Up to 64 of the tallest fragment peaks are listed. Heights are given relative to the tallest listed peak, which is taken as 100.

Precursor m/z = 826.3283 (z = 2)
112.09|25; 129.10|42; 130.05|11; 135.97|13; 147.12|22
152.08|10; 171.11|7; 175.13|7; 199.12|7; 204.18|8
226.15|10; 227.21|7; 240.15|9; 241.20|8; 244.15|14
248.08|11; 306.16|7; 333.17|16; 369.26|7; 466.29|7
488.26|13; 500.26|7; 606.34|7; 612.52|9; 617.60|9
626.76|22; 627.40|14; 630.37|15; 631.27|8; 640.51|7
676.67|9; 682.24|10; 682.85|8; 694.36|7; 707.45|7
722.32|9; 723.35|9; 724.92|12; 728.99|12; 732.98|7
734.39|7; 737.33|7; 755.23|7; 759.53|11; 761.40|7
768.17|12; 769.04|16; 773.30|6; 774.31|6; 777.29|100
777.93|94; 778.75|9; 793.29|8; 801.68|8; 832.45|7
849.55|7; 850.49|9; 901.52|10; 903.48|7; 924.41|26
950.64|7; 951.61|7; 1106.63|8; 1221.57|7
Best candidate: RDTDAYSDLS[Phospho]DGEK - probable, 95%
PTMs: phosphorylation on S10; Calculated mass: 1650.6410 Da; Mass error: +0.6 ppm; Bond coverage: 5 of 13; From protein: Protein FAM131B (FAM131B, Q86XD5); Measured neutral mass: 1650.642 Da
Fragment matches: a(1) = 129.10; immonium Y = 135.97; y(1) = 147.12; a(2) = 244.15; y(3) = 333.17; b(4) = 488.26; y(6)-H3PO4 = 630.37; a(6) = 694.36; b(6) = 722.32; p-H3PO4++ = 777.29; y(8)-H3PO4 = 832.45; b(8) = 924.41; b(10)-H3PO4 = 1106.63; b(11)-H3PO4 = 1221.57

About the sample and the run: Derived from Homo sapiens. Recorded for this sample: material: fresh frozen brain tissue; clinical group: normal brain. What were the spectra measured on? Orbitrap Fusion Lumos. Fragment tolerance: 0.5 m/z.